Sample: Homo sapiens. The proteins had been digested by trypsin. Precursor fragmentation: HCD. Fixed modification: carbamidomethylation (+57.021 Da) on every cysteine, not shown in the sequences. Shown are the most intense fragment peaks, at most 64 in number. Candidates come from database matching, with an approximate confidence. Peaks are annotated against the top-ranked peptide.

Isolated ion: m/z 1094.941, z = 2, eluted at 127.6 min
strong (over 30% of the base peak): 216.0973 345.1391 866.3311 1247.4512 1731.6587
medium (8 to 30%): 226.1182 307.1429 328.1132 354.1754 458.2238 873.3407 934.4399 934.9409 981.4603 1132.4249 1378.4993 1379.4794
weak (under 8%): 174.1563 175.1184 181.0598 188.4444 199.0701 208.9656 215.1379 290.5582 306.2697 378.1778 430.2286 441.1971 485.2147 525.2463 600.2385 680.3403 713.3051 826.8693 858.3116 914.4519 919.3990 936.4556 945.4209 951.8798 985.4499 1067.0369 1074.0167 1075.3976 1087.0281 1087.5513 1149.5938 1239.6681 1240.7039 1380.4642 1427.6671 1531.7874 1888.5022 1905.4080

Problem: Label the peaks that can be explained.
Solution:
307.1429 y2 +CK
378.1778 y3 +A
525.2463 y4 +F
713.3051 y6 +GM
873.3407 y7 +C
1075.3976 y9 +SD
1132.4249 y10 +G
1247.4512 y11 +N(deam)
1378.4993 y12 +M
1731.6587 y15 +PQQ
866.3311 y15^2
216.0973 b2 +SQ
345.1391 b3 +E
458.2238 b4 +I
199.0701 b2-NH3
328.1132 b3-NH3
441.1971 b4-NH3
430.2286 a4
226.1182 int(PQ)
354.1754 int(PQQ)
485.2147 int(PQQM)

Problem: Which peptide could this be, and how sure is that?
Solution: SQEIPQQMN(deam)GSDCGMFACK - 99%

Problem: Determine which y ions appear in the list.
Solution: y2, y3, y4, y6, y7, y9, y10, y11, y12 and y15.

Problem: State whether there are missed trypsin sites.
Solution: None present.

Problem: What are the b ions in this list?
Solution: b2, b3 and b4.